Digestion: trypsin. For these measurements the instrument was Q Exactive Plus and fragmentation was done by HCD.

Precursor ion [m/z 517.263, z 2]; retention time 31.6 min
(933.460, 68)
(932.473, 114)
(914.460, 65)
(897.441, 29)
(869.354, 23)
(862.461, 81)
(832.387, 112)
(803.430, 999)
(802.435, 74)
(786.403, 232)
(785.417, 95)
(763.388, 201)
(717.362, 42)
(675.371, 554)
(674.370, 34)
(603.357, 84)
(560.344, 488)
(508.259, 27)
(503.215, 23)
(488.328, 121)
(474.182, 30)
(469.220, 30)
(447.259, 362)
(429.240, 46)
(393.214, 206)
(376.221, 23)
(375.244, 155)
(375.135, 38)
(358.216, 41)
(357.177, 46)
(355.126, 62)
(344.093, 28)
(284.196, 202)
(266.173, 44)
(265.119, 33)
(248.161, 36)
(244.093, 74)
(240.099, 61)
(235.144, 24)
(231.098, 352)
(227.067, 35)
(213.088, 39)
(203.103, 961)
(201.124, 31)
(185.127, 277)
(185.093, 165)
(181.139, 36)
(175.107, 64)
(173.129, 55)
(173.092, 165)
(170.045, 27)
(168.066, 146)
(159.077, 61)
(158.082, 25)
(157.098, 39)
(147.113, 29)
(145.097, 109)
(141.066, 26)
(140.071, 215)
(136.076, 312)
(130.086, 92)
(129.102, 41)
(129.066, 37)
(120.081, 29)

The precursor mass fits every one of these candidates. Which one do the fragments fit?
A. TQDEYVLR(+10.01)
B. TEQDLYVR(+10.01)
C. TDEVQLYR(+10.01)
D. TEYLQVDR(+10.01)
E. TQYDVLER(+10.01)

B

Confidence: confident, 99%
Peak annotations:
136.076,imm Y
185.127,y1
203.103,a2
213.088,b2-H2O
231.098,b2
244.093,int. QD
284.196,y2
357.177,int. QDL
376.221,int. LYV
393.214,y6-H2O 2+
447.259,y3
474.182,b4
508.259,precursor-H2O 2+
560.344,y4
675.371,y5
785.417,y6-H2O
786.403,y6-NH3
803.430,y6
914.460,y7-H2O
932.473,y7